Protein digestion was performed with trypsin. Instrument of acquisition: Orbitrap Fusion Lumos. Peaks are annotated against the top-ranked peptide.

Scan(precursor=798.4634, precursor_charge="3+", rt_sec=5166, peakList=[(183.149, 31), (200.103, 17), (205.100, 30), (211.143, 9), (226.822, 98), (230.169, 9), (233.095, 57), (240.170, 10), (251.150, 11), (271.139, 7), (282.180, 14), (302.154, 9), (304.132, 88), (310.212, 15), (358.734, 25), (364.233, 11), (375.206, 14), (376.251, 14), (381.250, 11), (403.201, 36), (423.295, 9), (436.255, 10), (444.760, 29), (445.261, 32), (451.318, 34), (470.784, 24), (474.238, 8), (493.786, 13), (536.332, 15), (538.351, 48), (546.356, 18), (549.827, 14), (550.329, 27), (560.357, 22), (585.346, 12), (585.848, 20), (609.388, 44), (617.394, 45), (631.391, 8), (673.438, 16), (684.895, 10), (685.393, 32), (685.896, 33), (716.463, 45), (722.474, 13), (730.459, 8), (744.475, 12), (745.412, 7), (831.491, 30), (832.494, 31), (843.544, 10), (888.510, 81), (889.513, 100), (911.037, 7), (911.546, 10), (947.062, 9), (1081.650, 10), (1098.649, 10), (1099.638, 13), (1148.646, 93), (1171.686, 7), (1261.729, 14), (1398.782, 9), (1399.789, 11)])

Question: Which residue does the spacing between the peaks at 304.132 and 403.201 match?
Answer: That is a gap of 99.069, so it matches valine (V) (residue mass 99.068).

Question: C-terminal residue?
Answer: K = lysine.

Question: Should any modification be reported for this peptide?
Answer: Yes, record a TMTpro tag on K20.

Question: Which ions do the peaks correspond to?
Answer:
| m/z | ion |
|---|---|
| 451.318 | y1+ +K[+304.2071] |
| 538.351 | y2+ +S |
| 609.388 | y3+ +A |
| 722.474 | y4+ +I |
| 1148.646 | y8+ |
| 1261.729 | y9+ +L |
| 1398.782 | y10+ +H |
| 911.037 | y14++ |
| 233.095 | b2+ +TM |
| 304.132 | b3+ +A |
| 403.201 | b4+ +V |
| 205.100 | a2+ |
| 375.206 | a4+ |
| 282.180 | internal-APL |
| 302.154 | internal-MAV |
| 310.212 | internal-PLV |
| 364.233 | internal-LHL |
| 381.250 | internal-VAPL |
| 423.295 | internal-PLVL |
| 560.357 | internal-PLVLH |
| 673.438 | internal-PLVLHL |
| 911.546 | y14++ M+1 |
| 1399.789 | y10+ M+1 |

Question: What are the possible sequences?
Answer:
1. TMAVVAPLVLHLPAEEIASK[+304.2071]: near certain

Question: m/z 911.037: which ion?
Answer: The peak at m/z 911.037 belongs to y14++, i.e. the last 14 residues (PLVLHLPAEEIASK), charge 2+.

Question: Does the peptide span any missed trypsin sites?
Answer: No site was missed.

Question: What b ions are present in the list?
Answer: b2, b3 and b4.

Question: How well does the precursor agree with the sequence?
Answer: m/z (calc) = 798.4648; error = -1.7 ppm.